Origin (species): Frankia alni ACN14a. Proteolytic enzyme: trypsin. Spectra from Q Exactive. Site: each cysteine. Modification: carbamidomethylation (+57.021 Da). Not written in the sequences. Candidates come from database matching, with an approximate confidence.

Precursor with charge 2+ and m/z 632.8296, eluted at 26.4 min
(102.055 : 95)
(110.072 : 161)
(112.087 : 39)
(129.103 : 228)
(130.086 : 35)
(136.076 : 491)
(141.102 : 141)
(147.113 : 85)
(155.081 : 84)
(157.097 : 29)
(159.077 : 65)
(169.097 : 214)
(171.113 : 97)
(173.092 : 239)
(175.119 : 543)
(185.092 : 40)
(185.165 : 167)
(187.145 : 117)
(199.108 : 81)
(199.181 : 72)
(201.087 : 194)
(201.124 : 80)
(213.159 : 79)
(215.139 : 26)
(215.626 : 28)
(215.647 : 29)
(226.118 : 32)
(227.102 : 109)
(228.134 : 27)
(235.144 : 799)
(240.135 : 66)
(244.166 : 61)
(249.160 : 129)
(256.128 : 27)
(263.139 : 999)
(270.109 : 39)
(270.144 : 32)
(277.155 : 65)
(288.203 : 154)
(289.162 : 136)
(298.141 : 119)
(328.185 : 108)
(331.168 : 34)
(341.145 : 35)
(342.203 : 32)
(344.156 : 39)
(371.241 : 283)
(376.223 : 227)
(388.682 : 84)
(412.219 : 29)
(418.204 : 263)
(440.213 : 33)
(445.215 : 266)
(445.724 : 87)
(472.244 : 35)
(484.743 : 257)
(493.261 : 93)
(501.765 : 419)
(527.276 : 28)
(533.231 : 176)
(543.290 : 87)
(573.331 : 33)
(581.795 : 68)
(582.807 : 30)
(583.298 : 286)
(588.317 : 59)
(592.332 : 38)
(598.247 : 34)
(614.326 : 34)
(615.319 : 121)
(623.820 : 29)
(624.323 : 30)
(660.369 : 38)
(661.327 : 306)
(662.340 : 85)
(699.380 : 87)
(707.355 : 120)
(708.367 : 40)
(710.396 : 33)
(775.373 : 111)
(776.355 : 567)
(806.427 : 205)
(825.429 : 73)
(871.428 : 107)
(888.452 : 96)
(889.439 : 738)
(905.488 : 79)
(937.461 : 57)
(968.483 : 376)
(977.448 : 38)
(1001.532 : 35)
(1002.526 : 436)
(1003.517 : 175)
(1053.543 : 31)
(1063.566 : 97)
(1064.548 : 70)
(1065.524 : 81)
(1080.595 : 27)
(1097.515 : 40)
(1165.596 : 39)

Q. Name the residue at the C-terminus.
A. Arginine, R.

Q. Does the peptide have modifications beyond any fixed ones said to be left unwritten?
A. Yes. Modification list: deamidation on N5.

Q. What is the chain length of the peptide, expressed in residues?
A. Number of residues: 11.

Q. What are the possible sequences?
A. VYILN[Deamidated]KDEGGR
Match probability: 99%
Also possible: none found

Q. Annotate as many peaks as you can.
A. y1 175.119; y3 289.162; y4 418.204; y5 533.231; y6 661.327; y6++ 331.168; y7 776.355; y7++ 388.682; y8 889.439; y9 1002.526; y9++ 501.765; y10 1165.596; y10++ 583.298; b2 263.139; b3 376.223; y8-H2O 871.428; a2 235.144; precursor-H2O++ 623.820; precursor-NH3++ 624.323; internal YI-CO 249.160; internal YI 277.155; internal ILN[Deamidated] 342.203; internal LN[Deamidated]KD 472.244; imm(E) 102.055; imm(R-NH3) 112.087; imm(Y) 136.076

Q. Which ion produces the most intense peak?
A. The peak at m/z 263.139 belongs to b2, i.e. the first 2 residues (VY), charge 1+.

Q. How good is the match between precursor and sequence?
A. The m/z should be 632.8302 in theory, so the error is -1.0 ppm.